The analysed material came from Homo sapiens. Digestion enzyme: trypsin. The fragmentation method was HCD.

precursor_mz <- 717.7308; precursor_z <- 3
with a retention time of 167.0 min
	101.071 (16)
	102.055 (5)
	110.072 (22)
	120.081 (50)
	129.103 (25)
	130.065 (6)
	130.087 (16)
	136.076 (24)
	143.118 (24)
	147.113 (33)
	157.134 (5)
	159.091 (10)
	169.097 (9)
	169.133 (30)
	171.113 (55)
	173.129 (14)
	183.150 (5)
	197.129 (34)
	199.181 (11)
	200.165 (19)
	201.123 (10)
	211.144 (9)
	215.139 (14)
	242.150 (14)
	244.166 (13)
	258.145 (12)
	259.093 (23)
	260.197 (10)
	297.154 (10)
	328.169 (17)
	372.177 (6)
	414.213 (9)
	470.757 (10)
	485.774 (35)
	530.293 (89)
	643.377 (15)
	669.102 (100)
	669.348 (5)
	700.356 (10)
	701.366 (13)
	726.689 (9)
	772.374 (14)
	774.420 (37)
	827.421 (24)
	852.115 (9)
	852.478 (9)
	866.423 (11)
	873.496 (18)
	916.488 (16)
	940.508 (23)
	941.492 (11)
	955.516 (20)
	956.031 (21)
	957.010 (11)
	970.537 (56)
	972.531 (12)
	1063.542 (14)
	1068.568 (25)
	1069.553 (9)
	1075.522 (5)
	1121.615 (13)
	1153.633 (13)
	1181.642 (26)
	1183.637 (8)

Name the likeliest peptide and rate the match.
VAAPNLSRMGAIPVMIPAQSK [firm, 98%]

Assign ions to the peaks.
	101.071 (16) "immonium Q"
	102.055 (5) "none"
	110.072 (22) "none"
	120.081 (50) "none"
	129.103 (25) "y1-18"
	130.065 (6) "none"
	130.087 (16) "y1-17"
	136.076 (24) "none"
	143.118 (24) "a2"
	147.113 (33) "y1"
	157.134 (5) "none"
	159.091 (10) "none"
	169.097 (9) "none"
	169.133 (30) "none"
	171.113 (55) "b2"
	173.129 (14) "none"
	183.150 (5) "none"
	197.129 (34) "none"
	199.181 (11) "none"
	200.165 (19) "none"
	201.123 (10) "none"
	211.144 (9) "none"
	215.139 (14) "none"
	242.150 (14) "b3"
	244.166 (13) "none"
	258.145 (12) "none"
	259.093 (23) "none"
	260.197 (10) "none"
	297.154 (10) "internal PAQ"
	328.169 (17) "internal PVM"
	372.177 (6) "none"
	414.213 (9) "none"
	470.757 (10) "b9(2+)"
	485.774 (35) "y9(2+)"
	530.293 (89) "y5"
	643.377 (15) "y6"
	669.102 (100) "none"
	669.348 (5) "none"
	700.356 (10) "none"
	701.366 (13) "none"
	726.689 (9) "none"
	772.374 (14) "none"
	774.420 (37) "y7"
	827.421 (24) "none"
	852.115 (9) "none"
	852.478 (9) "none"
	866.423 (11) "none"
	873.496 (18) "y8"
	916.488 (16) "none"
	940.508 (23) "b9"
	941.492 (11) "none"
	955.516 (20) "y18(2+)"
	956.031 (21) "none"
	957.010 (11) "none"
	970.537 (56) "y9"
	972.531 (12) "none"
	1063.542 (14) "none"
	1068.568 (25) "b11"
	1069.553 (9) "none"
	1075.522 (5) "none"
	1121.615 (13) "none"
	1153.633 (13) "none"
	1181.642 (26) "b12"
	1183.637 (8) "none"

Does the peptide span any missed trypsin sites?
The number of missed sites is 1: after R8.

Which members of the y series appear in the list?
y1, y5, y6, y7, y8, y9 and y18.

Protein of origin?
Coxsackievirus and adenovirus receptor (CXADR, P78310), residues 340 to 360.